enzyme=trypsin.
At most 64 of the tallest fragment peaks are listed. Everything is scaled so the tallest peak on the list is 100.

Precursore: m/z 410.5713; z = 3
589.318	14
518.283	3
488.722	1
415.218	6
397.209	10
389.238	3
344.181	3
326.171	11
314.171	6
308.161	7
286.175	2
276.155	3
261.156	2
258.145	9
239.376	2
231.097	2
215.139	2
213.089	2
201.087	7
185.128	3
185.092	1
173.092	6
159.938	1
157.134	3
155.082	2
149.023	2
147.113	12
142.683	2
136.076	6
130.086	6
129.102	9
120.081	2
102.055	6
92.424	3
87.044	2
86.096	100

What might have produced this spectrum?
ETLALIAEIEK
Probability: 99%

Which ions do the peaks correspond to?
[(86.096, "imm L/I"), (102.055, "a1"), (129.102, "y1-H2O"), (130.086, "y1-NH3"), (147.113, "y1"), (157.134, "int LA-CO"), (173.092, "int AE-CO"), (185.128, "int LA"), (201.087, "int AE"), (213.089, "b2-H2O"), (215.139, "int TL"), (231.097, "b2"), (258.145, "y2-H2O"), (276.155, "y2"), (286.175, "int TLA"), (314.171, "int IAE"), (326.171, "b3-H2O"), (344.181, "b3"), (389.238, "y3"), (397.209, "b4-H2O"), (415.218, "b4"), (518.283, "y4"), (589.318, "y5")]